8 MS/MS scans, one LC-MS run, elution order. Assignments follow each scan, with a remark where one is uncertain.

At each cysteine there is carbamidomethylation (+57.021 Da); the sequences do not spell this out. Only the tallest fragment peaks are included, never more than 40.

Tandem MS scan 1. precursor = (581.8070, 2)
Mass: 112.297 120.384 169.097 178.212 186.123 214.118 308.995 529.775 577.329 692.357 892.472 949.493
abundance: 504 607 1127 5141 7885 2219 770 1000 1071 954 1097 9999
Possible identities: {"NVGSLDK[+114.0429]TSK": "strong"}
Monoisotopic mass: 1161.5990 Da
Intensity explained: 72%
Annotation:
m/z 949.493: y8
m/z 186.123: a2
m/z 214.118: b2
m/z 892.472: y7
m/z 577.329: y4
m/z 692.357: y5

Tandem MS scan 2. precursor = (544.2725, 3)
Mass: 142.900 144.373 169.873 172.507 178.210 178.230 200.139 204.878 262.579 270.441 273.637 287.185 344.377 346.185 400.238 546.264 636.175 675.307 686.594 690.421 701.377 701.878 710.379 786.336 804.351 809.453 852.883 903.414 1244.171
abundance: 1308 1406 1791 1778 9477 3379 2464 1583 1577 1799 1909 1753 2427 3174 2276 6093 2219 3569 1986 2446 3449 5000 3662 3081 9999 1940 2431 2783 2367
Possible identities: {"EK[+114.0429]KEVVEEAENGR": "weak", "EKK[+114.0429]EVVEEAENGR": "weak"}
The site of the modification is ambiguous.
Annotation, assuming the first:
m/z 804.351: y7
m/z 546.264: y5
m/z 710.379: b5-H2O
m/z 675.307: y6
m/z 346.185: y3
m/z 786.336: y7-H2O
m/z 903.414: y8
m/z 809.453: b6-H2O
m/z 273.637: y5(2+)

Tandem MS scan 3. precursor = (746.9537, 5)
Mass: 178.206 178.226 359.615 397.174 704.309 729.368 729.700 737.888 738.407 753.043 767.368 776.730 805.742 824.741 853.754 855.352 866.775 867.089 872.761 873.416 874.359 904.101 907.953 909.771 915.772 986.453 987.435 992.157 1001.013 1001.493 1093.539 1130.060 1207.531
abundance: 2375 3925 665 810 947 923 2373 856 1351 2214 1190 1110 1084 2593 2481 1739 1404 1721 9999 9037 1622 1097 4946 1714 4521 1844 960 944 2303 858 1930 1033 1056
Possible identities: {"EPTSSEQGGLEGSGSAAGEGKPALSEEERQEQTK[+114.0429]R": "strong"}
Monoisotopic mass: 3729.7314 Da
Intensity explained: 55%
Annotation:
m/z 872.761: y24(3+)
m/z 907.953: y14(2+)
m/z 915.772: y25(3+)
m/z 824.741: y22(3+)
m/z 853.754: y23(3+)
m/z 729.700: y18(3+) iso1
m/z 753.043: y19(3+)
m/z 1093.539: y18(2+)
m/z 986.453: b10
m/z 855.352: b9-H2O
m/z 767.368: y11(2+)
m/z 776.730: y20(3+)
m/z 805.742: y21(3+)
m/z 1207.531: b26(2+)
m/z 729.368: y18(3+)
m/z 397.174: b4-H2O

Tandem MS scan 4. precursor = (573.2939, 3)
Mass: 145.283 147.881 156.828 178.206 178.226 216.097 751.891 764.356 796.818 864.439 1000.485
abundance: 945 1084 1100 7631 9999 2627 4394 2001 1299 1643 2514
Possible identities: {"SQFLK[+114.0429]HVEEFSPR": "strong"}
Monoisotopic mass: 1716.8584 Da
Intensity explained: 33%
Annotation:
m/z 751.891: y11(2+)
m/z 216.097: b2
m/z 1000.485: y8
m/z 764.356: y6

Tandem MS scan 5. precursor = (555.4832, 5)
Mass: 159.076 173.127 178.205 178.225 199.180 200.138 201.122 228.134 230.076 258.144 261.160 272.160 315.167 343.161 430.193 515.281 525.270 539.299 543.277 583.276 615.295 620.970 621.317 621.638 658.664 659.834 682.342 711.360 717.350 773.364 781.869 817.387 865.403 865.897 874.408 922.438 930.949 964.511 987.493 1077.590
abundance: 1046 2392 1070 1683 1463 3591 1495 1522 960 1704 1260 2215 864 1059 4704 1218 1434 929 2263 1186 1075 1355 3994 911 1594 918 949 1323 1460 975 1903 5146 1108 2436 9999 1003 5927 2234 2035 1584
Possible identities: {"TVNDIVSALLNAEDEK[+114.0429]REEEKEK": "strong", "TVNDIVSALLNAEDEKREEEK[+114.0429]EK": "very weak"}
The site of the modification is ambiguous.
Monoisotopic mass: 2772.3777 Da
Intensity explained: 80%
Annotation, assuming the first:
m/z 874.408: y13(2+)
m/z 930.949: y14(2+)
m/z 817.387: y12(2+)
m/z 430.193: b4
m/z 200.138: internal-LN-CO
m/z 865.897: y13-NH3(2+)
m/z 173.127: a2
m/z 543.277: b5
m/z 272.160: internal-SAL
m/z 987.493: y15(2+)
m/z 781.869: y11(2+)
m/z 258.144: y2-H2O
m/z 658.664: y15(3+)
m/z 228.134: internal-LN
m/z 201.122: b2
m/z 717.350: y10(2+)
m/z 525.270: b5-H2O
m/z 620.970: y14(3+)
m/z 711.360: y17(3+)
m/z 515.281: y4-H2O
m/z 583.276: y13(3+)
m/z 865.403: y13-H2O(2+)
m/z 343.161: internal-NDI
m/z 159.076: internal-SA
m/z 922.438: y14-NH3(2+)
m/z 773.364: y6-H2O
m/z 230.076: internal-ND
m/z 682.342: y16(3+)
m/z 659.834: y9(2+)
m/z 315.167: b3

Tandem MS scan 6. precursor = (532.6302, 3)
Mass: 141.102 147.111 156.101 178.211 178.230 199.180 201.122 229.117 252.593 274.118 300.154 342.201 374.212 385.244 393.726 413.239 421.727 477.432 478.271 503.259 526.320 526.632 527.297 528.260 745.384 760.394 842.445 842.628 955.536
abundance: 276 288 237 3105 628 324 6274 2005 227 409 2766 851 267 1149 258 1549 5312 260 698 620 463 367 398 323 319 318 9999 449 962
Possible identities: {"DILADLIPK[+114.0429]EQAR": "very strong"}
Monoisotopic mass: 1594.8679 Da
Intensity explained: 81%
Annotation:
m/z 842.445: y6
m/z 201.122: a2
m/z 421.727: y6(2+)
m/z 300.154: internal-LAD
m/z 229.117: b2
m/z 413.239: b4
m/z 385.244: a4
m/z 955.536: y7
m/z 342.201: b3
m/z 478.271: y7(2+)
m/z 503.259: y4
m/z 526.632: p-H2O(3+)
m/z 528.260: b5
m/z 745.384: y5
m/z 374.212: y3

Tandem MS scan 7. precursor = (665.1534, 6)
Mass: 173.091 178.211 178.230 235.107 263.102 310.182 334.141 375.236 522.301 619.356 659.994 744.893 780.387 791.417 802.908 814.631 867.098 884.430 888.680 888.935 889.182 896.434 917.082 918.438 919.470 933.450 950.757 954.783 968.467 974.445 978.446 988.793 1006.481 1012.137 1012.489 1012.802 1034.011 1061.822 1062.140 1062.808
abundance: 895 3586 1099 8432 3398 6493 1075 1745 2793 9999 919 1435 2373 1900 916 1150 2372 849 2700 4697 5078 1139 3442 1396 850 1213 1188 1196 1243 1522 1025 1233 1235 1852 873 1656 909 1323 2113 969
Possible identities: {"DFATPSLHTSDQSPGK[+114.0429]HMVTMDGVREEDLAPFSLR": "strong"}
Monoisotopic mass: 3984.8734 Da
Intensity explained: 44%
Annotation:
m/z 619.356: y5
m/z 235.107: a2
m/z 310.182: y5(2+)
m/z 263.102: b2
m/z 522.301: y4
m/z 867.098: y22(3+)
m/z 375.236: y3
m/z 744.893: y13(2+)
m/z 1061.822: b28(3+)
m/z 334.141: b3
m/z 173.091: internal-AT

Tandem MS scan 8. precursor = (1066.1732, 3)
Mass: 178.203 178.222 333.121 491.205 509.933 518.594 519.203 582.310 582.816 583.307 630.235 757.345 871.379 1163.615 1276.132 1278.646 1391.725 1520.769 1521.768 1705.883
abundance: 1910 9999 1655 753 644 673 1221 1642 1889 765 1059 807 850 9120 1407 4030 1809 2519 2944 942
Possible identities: {"MSNWQGAIDSCLEALELDPSNTK[+114.0429]ALYR": "weak"}
Annotation:
m/z 1163.615: y9
m/z 1278.646: y10
m/z 1521.768: y12 iso1
m/z 1520.769: y12
m/z 582.816: y9(2+) iso1
m/z 1391.725: y11
m/z 333.121: b3
m/z 582.310: y9(2+)
m/z 519.203: b4
m/z 630.235: b5-NH3
m/z 871.379: b8-NH3
m/z 491.205: a4

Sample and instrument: Sample from Homo sapiens. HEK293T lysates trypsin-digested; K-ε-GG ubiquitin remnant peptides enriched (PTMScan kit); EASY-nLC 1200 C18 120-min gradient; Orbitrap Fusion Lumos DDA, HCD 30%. Sample details: strain: HEK293T; material: cells; genotype: mysterin ATPase mutant (K2426A/K2775A) overexpression; extract: K-ε-GG ubiquitin remnant peptide enrichment. The enzyme used for digestion was trypsin. Acquisition: HCD on Orbitrap Fusion Lumos.